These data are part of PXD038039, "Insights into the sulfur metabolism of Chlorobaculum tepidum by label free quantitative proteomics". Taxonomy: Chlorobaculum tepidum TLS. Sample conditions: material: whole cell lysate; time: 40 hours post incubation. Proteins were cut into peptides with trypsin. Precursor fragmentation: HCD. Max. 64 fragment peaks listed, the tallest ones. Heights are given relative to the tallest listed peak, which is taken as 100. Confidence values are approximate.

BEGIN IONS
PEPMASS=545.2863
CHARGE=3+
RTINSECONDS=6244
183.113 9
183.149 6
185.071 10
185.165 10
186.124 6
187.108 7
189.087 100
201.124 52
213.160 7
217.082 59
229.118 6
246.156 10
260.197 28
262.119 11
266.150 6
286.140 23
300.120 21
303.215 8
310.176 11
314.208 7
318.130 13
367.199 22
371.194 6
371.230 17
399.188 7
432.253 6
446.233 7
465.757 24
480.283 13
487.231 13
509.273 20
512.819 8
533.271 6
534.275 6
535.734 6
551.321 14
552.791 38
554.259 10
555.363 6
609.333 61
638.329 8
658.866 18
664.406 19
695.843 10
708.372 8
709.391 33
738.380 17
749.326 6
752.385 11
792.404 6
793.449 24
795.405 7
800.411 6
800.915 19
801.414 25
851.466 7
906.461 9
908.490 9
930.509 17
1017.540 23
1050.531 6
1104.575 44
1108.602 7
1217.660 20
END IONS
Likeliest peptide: SETVLSSHELALGYK
Certainty: 99%
Chemical formula: C72H116N18O25 | Theoretical neutral mass: 1632.8359 Da | Precursor error: +0.7 ppm | Share of listed intensity explained: 65% | Cleavages seen: 12 of 14 | Protein match: Isoleucine--tRNA ligase (ileS, Q8KFL5) | Species: Chlorobaculum tepidum | Order not shown by the fragments: S1-E2, Y14-K15
Peak annotations: 310.176 -> y2, 367.199 -> y3, 480.283 -> y4, 551.321 -> y5, 664.406 -> y6, 793.449 -> y7, 930.509 -> y8, 465.757 -> y8(2+), 1017.540 -> y9, 509.273 -> y9(2+), 1104.575 -> y10, 552.791 -> y10(2+), 1217.660 -> y11, 609.333 -> y11(2+), 658.866 -> y12(2+), 709.391 -> y13(2+), 217.082 -> b2, 318.130 -> b3, 300.120 -> b3-18, 399.188 -> b4-18, 533.271 -> b10-18(2+), 189.087 -> a2, 183.113 -> TV-18 internal, 185.165 -> VL-28 internal, 201.124 -> TV internal, 213.160 -> VL internal, 314.208 -> TVL internal